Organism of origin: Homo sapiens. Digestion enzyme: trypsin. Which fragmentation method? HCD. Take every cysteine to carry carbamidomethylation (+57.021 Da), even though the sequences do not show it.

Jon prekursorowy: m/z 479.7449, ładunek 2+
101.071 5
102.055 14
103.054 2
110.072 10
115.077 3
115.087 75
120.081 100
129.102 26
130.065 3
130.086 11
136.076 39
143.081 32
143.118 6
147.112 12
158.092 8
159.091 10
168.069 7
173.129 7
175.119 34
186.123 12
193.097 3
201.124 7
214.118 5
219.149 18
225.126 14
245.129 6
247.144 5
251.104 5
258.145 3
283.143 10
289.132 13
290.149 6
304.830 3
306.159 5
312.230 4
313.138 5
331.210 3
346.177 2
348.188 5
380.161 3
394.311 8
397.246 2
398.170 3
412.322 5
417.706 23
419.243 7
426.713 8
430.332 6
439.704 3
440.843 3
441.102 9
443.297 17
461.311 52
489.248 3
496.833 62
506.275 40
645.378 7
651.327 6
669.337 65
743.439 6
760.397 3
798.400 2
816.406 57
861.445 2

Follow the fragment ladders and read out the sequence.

Precursor at m/z 479.7449 and 2+, hence neutral mass 957.475 Da.

y series, reading in from the C-terminus, initial value water plus a proton (19.018):
y1 175.119: +156.101 = R
y2 306.159: +131.040 = M
y3 419.243: +113.084 = L/I
y4 506.275: +87.032 = S
y5 669.337: +163.062 = Y
y6 816.406: +147.069 = F
MH+ minus the last y ion: 142.08 = perhaps A + A

We read the b series from the N-terminus, starting from a proton (1.007):
b? 143.081: +142.074 = perhaps A + A
b? 290.149: +147.068 = F

So far the sequence reads {142.074}FYSLMR, with masses in place of the unread parts. I and L are not distinguished.

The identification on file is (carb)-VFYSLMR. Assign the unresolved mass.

(carb)-V weighs 142.074, for the gap of 142.074.
Calculated mass 957.474 Da; observed 957.475 Da.

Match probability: 0.99
Explained peaks: 115.09 -> a1, 120.08 -> imm. F, 136.08 -> imm. Y, 143.08 -> b1, 158.09 -> y1-NH3, 173.13 -> internal SL-CO, 175.12 -> y1, 201.12 -> internal SL, 245.13 -> y4-NH3++, 251.10 -> internal YS, 289.13 -> y2-NH3, 290.15 -> b2, 306.16 -> y2, 380.16 -> internal FYS-H2O, 398.17 -> internal FYS, 419.24 -> y3, 489.25 -> y4-NH3, 506.28 -> y4, 651.33 -> y5-H2O, 669.34 -> y5, 798.40 -> y6-H2O, 816.41 -> y6